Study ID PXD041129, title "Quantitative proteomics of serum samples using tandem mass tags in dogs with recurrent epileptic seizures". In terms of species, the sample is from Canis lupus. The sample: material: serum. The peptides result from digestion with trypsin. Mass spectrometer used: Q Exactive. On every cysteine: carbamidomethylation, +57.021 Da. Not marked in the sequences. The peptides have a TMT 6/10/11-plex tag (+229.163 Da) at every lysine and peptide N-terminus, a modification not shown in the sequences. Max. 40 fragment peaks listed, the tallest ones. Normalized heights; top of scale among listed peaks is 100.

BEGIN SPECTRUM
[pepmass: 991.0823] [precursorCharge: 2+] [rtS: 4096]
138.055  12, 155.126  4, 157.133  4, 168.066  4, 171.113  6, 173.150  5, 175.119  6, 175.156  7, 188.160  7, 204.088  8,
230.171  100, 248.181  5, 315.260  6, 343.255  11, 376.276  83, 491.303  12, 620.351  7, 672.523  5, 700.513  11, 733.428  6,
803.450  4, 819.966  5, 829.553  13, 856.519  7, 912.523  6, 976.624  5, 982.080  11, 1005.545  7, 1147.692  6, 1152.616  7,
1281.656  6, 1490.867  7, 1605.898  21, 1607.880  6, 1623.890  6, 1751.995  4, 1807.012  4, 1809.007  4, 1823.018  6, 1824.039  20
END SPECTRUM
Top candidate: LKEFGNTLEDK
Certainty: 99%
Competing matches: none found
Formula: C81[13C]12H152N17[15N]3O26 | Theoretical neutral mass: 1980.1500 Da | Error: +0.0 ppm | Explained intensity: 72% | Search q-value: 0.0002 | Taxon: Canis lupus | Neutral mass: 1980.150 Da | Order taken from the database: G5-N6
Peak labels: tag ion at 230.171; a1 at 315.260; b1 at 343.255; y1 at 376.276; y2 at 491.303; y3 at 620.351; a2 at 672.523; b2 at 700.513; y4 at 733.428; b10^2 at 803.450; y10^2 at 819.966; b3 at 829.553; b4 at 976.624; p-H2O^2 at 982.080; y7 at 1005.545; b6 at 1147.692; y8 at 1152.616; y9 at 1281.656; b9 at 1490.867; b10 at 1605.898